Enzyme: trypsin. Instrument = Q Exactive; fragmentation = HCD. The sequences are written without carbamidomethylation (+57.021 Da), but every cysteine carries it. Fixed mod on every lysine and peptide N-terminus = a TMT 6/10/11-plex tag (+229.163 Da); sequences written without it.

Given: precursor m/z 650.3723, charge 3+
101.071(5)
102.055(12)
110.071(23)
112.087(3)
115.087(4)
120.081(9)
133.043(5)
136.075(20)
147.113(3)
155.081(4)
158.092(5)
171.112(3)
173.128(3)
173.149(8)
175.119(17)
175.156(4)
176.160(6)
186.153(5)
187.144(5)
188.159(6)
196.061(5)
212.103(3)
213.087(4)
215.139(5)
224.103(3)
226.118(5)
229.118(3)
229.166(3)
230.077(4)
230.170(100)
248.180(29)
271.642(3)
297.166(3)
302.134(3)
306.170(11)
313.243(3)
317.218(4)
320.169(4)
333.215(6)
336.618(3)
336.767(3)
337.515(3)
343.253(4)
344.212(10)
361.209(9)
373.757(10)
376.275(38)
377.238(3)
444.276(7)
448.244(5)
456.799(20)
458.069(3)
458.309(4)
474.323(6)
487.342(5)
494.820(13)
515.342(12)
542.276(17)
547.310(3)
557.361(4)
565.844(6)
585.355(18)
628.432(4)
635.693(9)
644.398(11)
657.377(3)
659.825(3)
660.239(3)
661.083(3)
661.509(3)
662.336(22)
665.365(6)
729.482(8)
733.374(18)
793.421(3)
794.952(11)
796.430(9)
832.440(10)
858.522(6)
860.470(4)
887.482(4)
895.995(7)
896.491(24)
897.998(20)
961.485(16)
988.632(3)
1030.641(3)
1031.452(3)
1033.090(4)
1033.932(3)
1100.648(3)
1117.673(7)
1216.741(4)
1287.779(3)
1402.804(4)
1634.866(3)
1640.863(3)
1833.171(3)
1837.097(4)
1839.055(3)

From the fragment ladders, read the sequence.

The precursor is at m/z 650.3723, its charge is 3+, and its neutral mass is 1948.095 Da.

y ions: C-terminus first, starting mass water plus a proton (19.018):
y1 376.275: +357.257 = K(+229.16)
y ion 988.632: +612.357 = residues not identified by this step
y ion 1117.673: +129.041 = E
y ion 1216.741: +99.068 = V
y ion 1287.779: +71.038 = A
y ion 1402.804: +115.025 = D
The whole peptide (MH+) lies 546.30 above the last y ion, matching a gap that fits M + W, after taking off the terminal +229.16 (order open)

b ladder (N-terminus first), start = proton (1.007):
b1 361.209: +360.202 = M with the terminal +229.16
b2 448.244: +87.035 = S
b3 547.310: +99.066 = V
b4 662.336: +115.026 = D
b5 733.374: +71.038 = A
b6 832.440: +99.066 = V
b7 961.485: +129.045 = E

Together the steps give MSVDAVE{612.357}K, with each open stretch written as its mass.

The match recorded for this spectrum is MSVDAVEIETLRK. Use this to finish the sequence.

IETLR weighs 612.360, for the gap of 612.357.
Calculated mass 1948.107 Da; observed 1948.095 Da.

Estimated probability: 99%
Peak assignments:
  376.275 y1
  373.757 y4^2+
  988.632 y6
  494.820 y6^2+
  1117.673 y7
  1216.741 y8
  1287.779 y9
  644.398 y9^2+
  1402.804 y10
  794.952 y12^2+
  361.209 b1
  448.244 b2
  547.310 b3
  662.336 b4
  733.374 b5
  832.440 b6
  961.485 b7
  628.432 y3-NH3
  729.482 y4-NH3
  858.522 y5-NH3
  1100.648 y7-NH3
  333.215 a1
  302.134 int SVD
  102.055 immonium E
  112.087 immonium R-NH3
  230.170 cleaved tag